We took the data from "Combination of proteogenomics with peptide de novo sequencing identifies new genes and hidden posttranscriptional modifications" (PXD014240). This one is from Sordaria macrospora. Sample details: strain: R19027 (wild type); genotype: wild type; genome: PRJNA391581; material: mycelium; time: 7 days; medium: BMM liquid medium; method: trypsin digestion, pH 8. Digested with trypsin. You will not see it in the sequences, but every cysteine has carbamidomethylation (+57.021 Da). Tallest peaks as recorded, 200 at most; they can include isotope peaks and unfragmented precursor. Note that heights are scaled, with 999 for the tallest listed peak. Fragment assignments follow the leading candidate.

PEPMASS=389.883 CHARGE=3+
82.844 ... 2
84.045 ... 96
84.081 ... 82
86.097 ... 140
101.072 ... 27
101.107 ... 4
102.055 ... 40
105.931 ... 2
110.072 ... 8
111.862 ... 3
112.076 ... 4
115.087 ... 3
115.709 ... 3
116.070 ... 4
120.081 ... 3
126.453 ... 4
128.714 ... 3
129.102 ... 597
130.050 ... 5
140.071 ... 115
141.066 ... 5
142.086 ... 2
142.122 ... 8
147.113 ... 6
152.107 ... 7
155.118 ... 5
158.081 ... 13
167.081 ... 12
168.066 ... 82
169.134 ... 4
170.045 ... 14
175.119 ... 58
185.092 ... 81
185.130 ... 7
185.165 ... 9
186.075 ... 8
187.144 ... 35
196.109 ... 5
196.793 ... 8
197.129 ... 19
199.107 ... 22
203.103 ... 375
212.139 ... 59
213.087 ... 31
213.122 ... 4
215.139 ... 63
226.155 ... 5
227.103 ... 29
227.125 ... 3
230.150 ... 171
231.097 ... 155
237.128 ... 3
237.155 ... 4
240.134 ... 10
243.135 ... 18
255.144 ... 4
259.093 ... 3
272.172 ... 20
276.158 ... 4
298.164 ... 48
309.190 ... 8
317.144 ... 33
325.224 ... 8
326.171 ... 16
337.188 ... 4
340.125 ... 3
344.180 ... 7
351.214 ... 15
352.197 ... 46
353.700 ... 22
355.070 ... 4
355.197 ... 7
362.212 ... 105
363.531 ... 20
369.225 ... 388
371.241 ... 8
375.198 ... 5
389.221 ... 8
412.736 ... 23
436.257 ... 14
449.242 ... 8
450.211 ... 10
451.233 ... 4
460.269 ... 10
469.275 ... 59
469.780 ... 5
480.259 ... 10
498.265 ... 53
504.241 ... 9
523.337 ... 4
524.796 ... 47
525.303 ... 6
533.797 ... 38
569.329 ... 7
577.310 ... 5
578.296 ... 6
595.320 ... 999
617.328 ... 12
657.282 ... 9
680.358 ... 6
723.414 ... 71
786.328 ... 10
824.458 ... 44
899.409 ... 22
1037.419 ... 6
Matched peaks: [(84.045, "imm(E-H2O)"), (84.081, "imm(K-NH3)"), (86.097, "imm(L/I)"), (101.107, "imm(K)"), (102.055, "imm(E)"), (175.119, "y1"), (187.144, "internal-LT-CO"), (197.129, "internal-LT-H2O"), (199.107, "internal-PE-CO"), (203.103, "a2"), (212.139, "internal-TK-H2O"), (213.087, "b2-H2O"), (215.139, "internal-LT"), (226.155, "internal-KP"), (227.103, "internal-PE"), (230.150, "internal-TK"), (231.097, "b2"), (243.135, "internal-EL"), (255.144, "y2-NH3"), (272.172, "y2"), (298.164, "y5(2+)"), (326.171, "b3-H2O"), (337.188, "internal-KPE-H2O"), (344.180, "b3"), (351.214, "y3-H2O"), (352.197, "y3-NH3"), (353.700, "y6-NH3(2+)"), (355.197, "internal-KPE"), (362.212, "y6(2+)"), (369.225, "y3"), (412.736, "y7(2+)"), (460.269, "y8-H2O(2+)"), (469.275, "y8(2+)"), (469.780, "y8(2+) M+1"), (480.259, "y4-H2O"), (498.265, "y4"), (524.796, "y9-H2O(2+)"), (525.303, "y9-H2O(2+) M+1"), (533.797, "y9(2+)"), (577.310, "y5-H2O"), (578.296, "y5-NH3"), (595.320, "y5"), (723.414, "y6"), (824.458, "y7")]
Likeliest peptide: TELTKPEPPR
Estimated confidence: 99%
Modified residues: none; Elemental formula: C51H86N14O17; Theoretical neutral mass: 1166.6295 Da; Matched intensity: 73%; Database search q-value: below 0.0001; Taxon: Sordaria macrospora; Order not fixed by the main ion series: none